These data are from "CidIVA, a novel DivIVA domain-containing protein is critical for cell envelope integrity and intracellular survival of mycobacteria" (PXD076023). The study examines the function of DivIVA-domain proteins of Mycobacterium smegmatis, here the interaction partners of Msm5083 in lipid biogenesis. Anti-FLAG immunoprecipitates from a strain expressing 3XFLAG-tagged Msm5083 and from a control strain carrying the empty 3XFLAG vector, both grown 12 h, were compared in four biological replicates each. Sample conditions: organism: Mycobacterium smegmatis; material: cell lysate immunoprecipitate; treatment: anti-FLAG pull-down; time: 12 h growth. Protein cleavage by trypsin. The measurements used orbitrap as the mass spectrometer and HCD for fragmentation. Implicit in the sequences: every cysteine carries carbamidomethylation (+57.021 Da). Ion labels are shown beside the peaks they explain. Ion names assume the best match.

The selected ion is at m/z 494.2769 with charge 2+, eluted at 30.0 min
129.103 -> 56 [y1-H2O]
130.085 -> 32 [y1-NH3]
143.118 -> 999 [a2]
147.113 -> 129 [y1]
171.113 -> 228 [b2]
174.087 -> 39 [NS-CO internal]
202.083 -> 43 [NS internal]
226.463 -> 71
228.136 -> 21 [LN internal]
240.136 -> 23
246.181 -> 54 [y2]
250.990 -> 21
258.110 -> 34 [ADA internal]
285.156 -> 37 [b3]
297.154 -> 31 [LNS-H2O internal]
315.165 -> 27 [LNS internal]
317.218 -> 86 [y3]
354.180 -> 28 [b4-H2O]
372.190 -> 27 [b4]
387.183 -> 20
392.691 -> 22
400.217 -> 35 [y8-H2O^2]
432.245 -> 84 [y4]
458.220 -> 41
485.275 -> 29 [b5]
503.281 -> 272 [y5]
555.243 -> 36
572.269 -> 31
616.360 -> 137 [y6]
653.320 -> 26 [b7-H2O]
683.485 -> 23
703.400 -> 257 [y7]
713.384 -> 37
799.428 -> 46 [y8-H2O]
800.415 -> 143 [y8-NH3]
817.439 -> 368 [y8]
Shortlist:
  GLNSLADAVK: almost certain
Mods: none | Mass error: -0.4 ppm | Bond coverage: 8 of 9 | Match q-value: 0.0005 | Residues whose order the peaks leave open: G1-L2